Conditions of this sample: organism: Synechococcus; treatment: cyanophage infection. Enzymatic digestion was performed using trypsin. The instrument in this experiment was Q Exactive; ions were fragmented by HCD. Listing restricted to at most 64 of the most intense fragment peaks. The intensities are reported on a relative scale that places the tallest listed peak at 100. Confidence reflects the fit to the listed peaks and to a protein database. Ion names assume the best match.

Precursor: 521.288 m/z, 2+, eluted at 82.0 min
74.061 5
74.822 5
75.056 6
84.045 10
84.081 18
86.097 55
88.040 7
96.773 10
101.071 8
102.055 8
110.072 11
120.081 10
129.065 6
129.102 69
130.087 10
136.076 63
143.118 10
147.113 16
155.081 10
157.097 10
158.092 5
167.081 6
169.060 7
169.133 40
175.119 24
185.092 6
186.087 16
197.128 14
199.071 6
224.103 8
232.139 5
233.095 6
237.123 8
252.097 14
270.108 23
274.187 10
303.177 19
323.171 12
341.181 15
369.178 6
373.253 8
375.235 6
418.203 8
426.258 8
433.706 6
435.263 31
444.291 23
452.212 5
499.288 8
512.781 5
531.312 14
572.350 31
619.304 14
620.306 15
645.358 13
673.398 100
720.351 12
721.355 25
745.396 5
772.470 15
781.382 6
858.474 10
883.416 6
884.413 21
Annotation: 74.061: T immonium, 84.045: Q-17 immonium, 88.040: a1, 101.071: Q immonium, 158.092: y1-17, 175.119: y1, 252.097: b3-18, 270.108: b3, 274.187: y2, 341.181: a4, 369.178: b4, 373.253: y3, 426.258: y8-18^2+, 435.263: y8^2+, 444.291: y4, 452.212: b5-18, 572.350: y5, 673.398: y6, 772.470: y7
ID: DGPVTQAVVR
Confidence: near certain, 99%
Also possible: none close
PTMs: none
Molecular formula: C44H76N14O15
Intensity explained: 35%
Backbone bonds with an ion: 8 of 9
Measured neutral mass: 1040.561 Da
Order taken from the database: D1-G2